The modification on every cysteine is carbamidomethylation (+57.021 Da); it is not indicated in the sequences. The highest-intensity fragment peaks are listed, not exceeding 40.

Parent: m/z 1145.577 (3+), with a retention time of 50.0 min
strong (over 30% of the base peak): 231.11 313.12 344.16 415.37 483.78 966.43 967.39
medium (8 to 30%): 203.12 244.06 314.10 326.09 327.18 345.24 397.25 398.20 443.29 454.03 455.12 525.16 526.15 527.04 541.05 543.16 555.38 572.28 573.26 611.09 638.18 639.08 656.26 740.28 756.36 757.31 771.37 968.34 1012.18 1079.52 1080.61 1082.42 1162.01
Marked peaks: a2 at 203.12 | b2 at 231.11 | b3-H2O at 326.09 | b3 at 344.16 | b4-H2O at 397.25 | b4 at 415.37 | y3 at 443.29 | y8^2 at 483.78 | b5-H2O at 525.16 | b5 at 543.16 | y4 at 572.28 | y4 M+1 at 573.26 | b6 at 656.26 | y6 at 756.36 | a7 at 757.31 | y8 at 966.43 | y8 M+1 at 967.39 | y9 at 1079.52 | y9 M+1 at 1080.61
Candidates, best first:
  TELAQLETLDN(deam)GKPINETTNGDIPLAIEHMR, very weak
  TELAQLETLDNGKPINETTN(deam)GDIPLAIEHMR, very weak
  TELAQLETLDNGKPIN(deam)ETTNGDIPLAIEHMR, very weak
Localization is not certain.
Neutral mass: 3433.709 Da

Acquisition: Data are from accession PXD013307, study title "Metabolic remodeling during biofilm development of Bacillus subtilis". Derived from Bacillus subtilis subsp. subtilis NCIB 3610 = ATCC 6051 = DSM 10. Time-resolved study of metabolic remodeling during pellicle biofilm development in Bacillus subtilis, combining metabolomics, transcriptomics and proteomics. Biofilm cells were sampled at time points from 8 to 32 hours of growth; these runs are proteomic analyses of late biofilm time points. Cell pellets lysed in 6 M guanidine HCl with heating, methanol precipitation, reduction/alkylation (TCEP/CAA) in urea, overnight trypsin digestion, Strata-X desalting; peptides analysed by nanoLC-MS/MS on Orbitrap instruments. Sample details: strain: NCIB 3610; material: pellicle biofilm cells; time: 32 h. The peptides come from proteins digested with trypsin. MS/MS fragmentation: HCD. Fragment masses are of low resolution, good to about 0.5 m/z.